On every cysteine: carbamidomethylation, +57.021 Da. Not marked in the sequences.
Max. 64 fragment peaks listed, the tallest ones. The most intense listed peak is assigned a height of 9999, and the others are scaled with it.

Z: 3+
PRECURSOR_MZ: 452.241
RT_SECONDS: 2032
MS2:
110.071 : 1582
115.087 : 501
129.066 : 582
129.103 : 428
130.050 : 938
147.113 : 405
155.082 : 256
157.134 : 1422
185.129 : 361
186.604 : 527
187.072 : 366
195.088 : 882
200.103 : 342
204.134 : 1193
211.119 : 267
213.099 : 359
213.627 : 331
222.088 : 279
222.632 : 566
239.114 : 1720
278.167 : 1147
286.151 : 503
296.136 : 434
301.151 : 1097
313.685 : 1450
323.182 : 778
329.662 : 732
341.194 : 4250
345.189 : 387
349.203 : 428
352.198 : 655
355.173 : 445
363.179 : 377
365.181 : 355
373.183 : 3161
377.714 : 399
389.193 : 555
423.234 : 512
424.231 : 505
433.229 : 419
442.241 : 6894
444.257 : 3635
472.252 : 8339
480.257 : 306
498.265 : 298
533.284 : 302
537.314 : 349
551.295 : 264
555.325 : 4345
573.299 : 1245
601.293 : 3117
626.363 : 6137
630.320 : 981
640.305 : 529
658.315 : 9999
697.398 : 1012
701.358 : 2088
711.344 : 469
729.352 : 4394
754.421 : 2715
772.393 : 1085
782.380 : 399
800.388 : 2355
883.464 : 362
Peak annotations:
- immonium H, 110.071
- GA internal, 129.066
- y_1-H2O, 129.103
- y_1, 147.113
- AI-CO internal, 157.134
- AI internal, 185.129
- EG internal, 187.072
- HG internal, 195.088
- GAA internal, 200.103
- y_2, 204.134
- TH-CO internal, 211.119
- TH internal, 239.114
- y_5^2, 278.167
- b_2, 286.151
- THG internal, 296.136
- b_5^2, 301.151
- y_6^2, 313.685
- y_3-H2O, 323.182
- b_6^2, 329.662
- y_3, 341.194
- a_3, 345.189
- y_7^2, 349.203
- ITH internal, 352.198
- b_3-H2O, 355.173
- b_7^2, 365.181
- b_3, 373.183
- y_8^2, 377.714
- AITH internal, 423.234
- y_4-H2O, 424.231
- y_9-H2O^2, 433.229
- y_4, 442.241
- a_4, 444.257
- b_4, 472.252
- y_5-H2O, 537.314
- y_5, 555.325
- a_5, 573.299
- b_5, 601.293
- y_6, 626.363
- a_6, 630.320
- b_6-H2O, 640.305
- b_6, 658.315
- y_7, 697.398
- a_7, 701.358
- b_7-H2O, 711.344
- b_7, 729.352
- y_8, 754.421
- a_8, 772.393
- b_8-H2O, 782.380
- b_8, 800.388
- y_9, 883.464
Interpretation: RESVEGAAITHGK (99%)
Calculated monoisotopic mass: 1353.7001 Da | Taxon: Dehalobacter restrictus | Neutral mass: 1353.701 Da | Peptide ends: one end was not made by the enzyme | Stretches of unproven order: R1-E2

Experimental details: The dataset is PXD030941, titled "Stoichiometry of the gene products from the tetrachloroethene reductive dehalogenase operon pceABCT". Species: Dehalobacter restrictus. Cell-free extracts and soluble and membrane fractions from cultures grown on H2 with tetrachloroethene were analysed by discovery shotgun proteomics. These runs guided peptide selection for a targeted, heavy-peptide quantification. The protease here was trypsin. The peptide ions were fragmented by HCD; the mass spectrometer was Orbitrap Exploris 480.